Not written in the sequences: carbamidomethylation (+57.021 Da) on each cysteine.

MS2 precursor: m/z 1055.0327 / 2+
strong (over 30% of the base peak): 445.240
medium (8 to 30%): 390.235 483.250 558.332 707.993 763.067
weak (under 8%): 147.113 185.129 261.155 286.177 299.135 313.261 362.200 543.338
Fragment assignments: y1 +K (147.11) | y2 +N (261.16) | y4 +PS (445.24) | y5 +I (558.33) | b2 +LA (185.13) | b3 +T (286.18) | b5-18 (483.25) | internal-PSN (299.14)
Best match: LATSQPDLSM[+15.9949]ATGYVIPSNK
Confidence in the match: 90%
Lower-ranked matches: nothing close
Modifications: oxidation on M10
Monoisotopic mass: 2108.0460 Da
Precursor mass error: +2.3 ppm
Protein's organism: Chlamydomonas reinhardtii
Measured neutral mass: 2108.051 Da

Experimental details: The sample was obtained from Chlamydomonas reinhardtii. Conditions of this sample: material: cells, membrane-enriched pellet; treatment: control (UV-B blocked); time: 16 h; medium: High Salt Medium. Proteins were subjected to digestion with trypsin. Instrument of acquisition: Q Exactive HF.